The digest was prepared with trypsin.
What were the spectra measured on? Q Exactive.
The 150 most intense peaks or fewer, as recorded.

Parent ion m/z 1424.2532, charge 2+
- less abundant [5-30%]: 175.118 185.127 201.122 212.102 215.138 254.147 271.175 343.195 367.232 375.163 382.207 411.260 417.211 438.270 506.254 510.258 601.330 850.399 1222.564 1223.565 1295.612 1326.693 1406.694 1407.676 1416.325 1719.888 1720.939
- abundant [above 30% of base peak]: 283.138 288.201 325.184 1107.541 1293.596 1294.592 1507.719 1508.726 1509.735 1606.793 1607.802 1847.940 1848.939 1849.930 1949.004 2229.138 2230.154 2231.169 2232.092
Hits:
#1 ALASIYPNAVQLVTLADSGITSMQDLR (99%)
Mods: none; Elemental formula: C124H207N33O41S; Precursor error: +2.5 ppm; Matched intensity: 83%; Bond coverage: 14 of 26; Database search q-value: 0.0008; Order not fixed by the main ion series: A1-L2, A3-S4, I5-Y6, P7-V10, S18-I20, T21-D25
Ions assigned: 175.118 [y1], 185.127 [b2], 201.122 [int. SI], 212.102 [int. PN], 215.138 [int. TL], 271.175 [y2-17], 283.138 [int. PNA], 288.201 [y2], 325.184 [b4-18], 343.195 [b4], 375.163 [int. YPN], 382.207 [int. PNAV], 438.270 [b5-18], 601.330 [b6-18], 850.399 [y7], 1107.541 [y10], 1222.564 [y11], 1223.565 [y11 13C], 1293.596 [y12], 1294.592 [y12 13C], 1406.694 [y13], 1507.719 [y14], 1508.726 [y14 13C], 1509.735 [y14 13C2], 1606.793 [y15], 1607.802 [y15 13C], 1719.888 [y16], 1847.940 [y17], 1848.939 [y17 13C], 1849.930 [y17 13C2], 2229.138 [y21], 2230.154 [y21 13C], 2231.169 [y21 13C2]